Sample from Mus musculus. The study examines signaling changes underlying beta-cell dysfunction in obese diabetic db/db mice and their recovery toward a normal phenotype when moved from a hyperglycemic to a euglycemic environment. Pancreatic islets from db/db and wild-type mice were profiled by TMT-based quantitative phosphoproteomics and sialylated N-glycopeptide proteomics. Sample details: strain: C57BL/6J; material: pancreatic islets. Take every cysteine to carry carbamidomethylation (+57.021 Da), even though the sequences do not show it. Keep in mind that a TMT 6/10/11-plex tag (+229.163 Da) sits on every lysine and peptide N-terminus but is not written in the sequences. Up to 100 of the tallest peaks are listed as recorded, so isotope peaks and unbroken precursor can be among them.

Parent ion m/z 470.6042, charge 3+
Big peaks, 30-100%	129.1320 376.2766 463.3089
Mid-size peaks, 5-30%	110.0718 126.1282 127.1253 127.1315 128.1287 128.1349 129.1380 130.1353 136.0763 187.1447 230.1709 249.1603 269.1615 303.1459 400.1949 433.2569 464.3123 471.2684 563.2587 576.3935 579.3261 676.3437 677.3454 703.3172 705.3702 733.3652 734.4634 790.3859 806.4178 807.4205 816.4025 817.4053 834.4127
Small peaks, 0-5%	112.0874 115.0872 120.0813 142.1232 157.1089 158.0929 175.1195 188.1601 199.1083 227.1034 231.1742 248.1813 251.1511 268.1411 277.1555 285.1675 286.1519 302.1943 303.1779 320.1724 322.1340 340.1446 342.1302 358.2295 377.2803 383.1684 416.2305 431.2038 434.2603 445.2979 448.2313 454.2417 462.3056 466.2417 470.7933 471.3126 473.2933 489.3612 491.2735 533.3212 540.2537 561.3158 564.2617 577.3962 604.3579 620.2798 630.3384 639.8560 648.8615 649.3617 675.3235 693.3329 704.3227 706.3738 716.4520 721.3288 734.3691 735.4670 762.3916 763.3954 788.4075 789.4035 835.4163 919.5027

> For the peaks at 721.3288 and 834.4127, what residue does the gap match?
Observed 113.0839, residue mass 113.0841, matched to leucine or isoleucine (L/I).

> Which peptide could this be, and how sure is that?
M(ox)SPCLLSK - 0.99

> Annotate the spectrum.
126.1282	reporter ion
127.1253	reporter ion
127.1315	reporter ion
128.1287	reporter ion
128.1349	reporter ion
129.1320	reporter ion
129.1380	reporter ion
130.1353	reporter ion
230.1709	intact tag
231.1742	intact tag isotope
376.2766	y(1)
377.2803	y(1) isotope
445.2979	y(2)-H2O
463.3089	y(2)
464.3123	y(2) isotope
576.3935	y(3)
577.3962	y(3) isotope
693.3329	a(4)
703.3172	b(4)-H2O
704.3227	b(4)-H2O isotope
721.3288	b(4)
806.4178	a(5)
807.4205	a(5) isotope
816.4025	b(5)-H2O
817.4053	b(5)-H2O isotope
834.4127	b(5)
835.4163	b(5) isotope

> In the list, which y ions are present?
y1, y2 and y3.

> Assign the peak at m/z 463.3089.
m/z 463.3089 represents y(2), namely the last 2 residues (SK), charge 1+.